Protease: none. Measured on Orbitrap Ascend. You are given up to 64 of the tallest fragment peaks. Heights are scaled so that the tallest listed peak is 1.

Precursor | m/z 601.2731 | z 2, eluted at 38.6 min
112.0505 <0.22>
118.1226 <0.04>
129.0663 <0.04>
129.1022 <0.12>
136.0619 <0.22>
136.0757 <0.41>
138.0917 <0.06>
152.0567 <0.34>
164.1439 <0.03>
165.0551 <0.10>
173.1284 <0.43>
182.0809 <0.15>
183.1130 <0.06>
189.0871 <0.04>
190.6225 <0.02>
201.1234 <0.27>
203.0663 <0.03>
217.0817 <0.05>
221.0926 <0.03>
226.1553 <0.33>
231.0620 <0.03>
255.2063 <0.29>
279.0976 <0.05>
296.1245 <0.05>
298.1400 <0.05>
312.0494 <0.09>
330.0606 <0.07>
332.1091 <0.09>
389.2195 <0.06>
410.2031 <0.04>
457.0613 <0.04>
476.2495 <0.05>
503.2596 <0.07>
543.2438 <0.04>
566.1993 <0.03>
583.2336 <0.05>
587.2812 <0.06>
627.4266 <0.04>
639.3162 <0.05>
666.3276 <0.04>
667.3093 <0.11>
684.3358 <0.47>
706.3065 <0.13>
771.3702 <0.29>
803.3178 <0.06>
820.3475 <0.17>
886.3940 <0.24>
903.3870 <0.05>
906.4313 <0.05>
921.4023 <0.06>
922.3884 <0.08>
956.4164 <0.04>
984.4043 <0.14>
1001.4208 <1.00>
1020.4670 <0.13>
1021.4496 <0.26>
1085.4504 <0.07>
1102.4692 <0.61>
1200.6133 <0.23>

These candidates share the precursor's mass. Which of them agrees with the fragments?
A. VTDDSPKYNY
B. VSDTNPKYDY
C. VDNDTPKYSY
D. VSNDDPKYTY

Option A: VTDDSPKYNY. b and y ions matched to peaks: 10 for A, 3 for B, 3 for C and 3 for D.

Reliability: high, 99%
Annotated peaks:
ion	m/z
imm Y	136.0757
a2	173.1284
y1	182.0809
b2-H2O	183.1130
TD-CO internal	189.0871
b2	201.1234
DS internal	203.0663
TD internal	217.0817
PK internal	226.1553
DD internal	231.0620
y2-NH3	279.0976
y2	296.1245
b3-H2O	298.1400
TDD internal	332.1091
PKY internal	389.2195
SPKY internal	476.2495
PKYN internal	503.2596
y4	587.2812
y5-NH3	667.3093
y5	684.3358
y6	771.3702
y7	886.3940
y8-NH3	984.4043
y8	1001.4208
b9	1020.4670
y9-NH3	1085.4504
y9	1102.4692